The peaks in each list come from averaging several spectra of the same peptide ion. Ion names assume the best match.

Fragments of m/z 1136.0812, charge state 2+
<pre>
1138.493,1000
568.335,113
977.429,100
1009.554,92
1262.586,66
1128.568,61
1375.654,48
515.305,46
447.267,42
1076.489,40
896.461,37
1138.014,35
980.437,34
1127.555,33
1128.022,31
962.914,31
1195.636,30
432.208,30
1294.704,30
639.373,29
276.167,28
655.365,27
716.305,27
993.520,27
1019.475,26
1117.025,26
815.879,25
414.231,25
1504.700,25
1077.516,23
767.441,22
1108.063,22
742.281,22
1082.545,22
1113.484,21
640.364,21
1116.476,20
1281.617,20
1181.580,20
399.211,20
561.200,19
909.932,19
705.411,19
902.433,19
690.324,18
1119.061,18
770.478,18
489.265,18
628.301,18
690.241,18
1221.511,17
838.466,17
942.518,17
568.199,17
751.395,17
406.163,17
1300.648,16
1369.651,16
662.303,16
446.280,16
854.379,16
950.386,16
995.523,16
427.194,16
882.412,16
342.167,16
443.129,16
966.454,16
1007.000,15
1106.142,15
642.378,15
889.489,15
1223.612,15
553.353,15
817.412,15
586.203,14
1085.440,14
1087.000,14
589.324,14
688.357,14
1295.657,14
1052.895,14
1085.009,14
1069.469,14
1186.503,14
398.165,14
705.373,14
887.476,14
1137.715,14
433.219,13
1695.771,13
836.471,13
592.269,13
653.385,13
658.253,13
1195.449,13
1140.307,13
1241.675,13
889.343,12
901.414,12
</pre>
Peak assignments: 568.34 (b5); 977.43 (y8); 1009.55 (b9); 1262.59 (y10); 1375.65 (y11); 1076.49 (y9); 896.46 (b8); 1127.56 (precursor-NH3²⁺); 1195.64 (b10); 1294.70 (b11); 639.37 (b6); 276.17 (y2); 1504.70 (y12); 767.44 (b7); 446.28 (y4); 342.17 (int. NQV); 817.41 (y7); 688.36 (y6)
Ranked matches:
1) LINQVAQEIWVC[+57.0215]ENQAVTR (99%)
PTMs: carbamidomethylation on C12 | Elemental formula: C98H159N29O31S | Intensity explained: 23%

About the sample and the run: Species sampled: Zea mays. Fragmentation was done with CID.